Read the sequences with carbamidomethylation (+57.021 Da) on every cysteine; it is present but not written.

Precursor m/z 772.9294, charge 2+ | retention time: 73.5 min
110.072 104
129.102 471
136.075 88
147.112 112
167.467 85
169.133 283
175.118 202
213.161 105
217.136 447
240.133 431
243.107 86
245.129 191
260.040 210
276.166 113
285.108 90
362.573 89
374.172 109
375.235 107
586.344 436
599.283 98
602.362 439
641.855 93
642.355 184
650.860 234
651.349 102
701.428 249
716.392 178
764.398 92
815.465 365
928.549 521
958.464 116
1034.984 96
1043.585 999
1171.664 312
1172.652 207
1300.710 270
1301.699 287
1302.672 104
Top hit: LMEKDLNVNIVTR
Confidence: secure
Modifications: none; Monoisotopic mass: 1543.8392 Da; Bond coverage: 11 of 12; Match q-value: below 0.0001; Protein: PhoH-like protein (BATR1942_10980, A0ABN3ZC73); Observed mass: 1543.844 Da; Order taken from the database: N9-I10
Ions assigned:
y1: 175.118
int. IV: 213.161
a2: 217.136
b2: 245.129
y2: 276.166
b3: 374.172
y3: 375.235
y10++: 586.344
b5-H2O: 599.283
y5: 602.362
y11-H2O++: 641.855
y11-NH3++: 642.355
y11++: 650.860
y6: 701.428
y12++: 716.392
y7: 815.465
y8: 928.549
y9: 1043.585
y10: 1171.664
y11: 1300.710

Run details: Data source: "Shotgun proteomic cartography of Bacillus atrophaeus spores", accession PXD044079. Organism of origin: Bacillus atrophaeus ATCC 9372. Conditions of this sample: strain: ATCC 9372; material: spores; extract: SDS-PAGE single band, trypsin digest. For digestion, trypsin was used. Instrument: Q Exactive HF.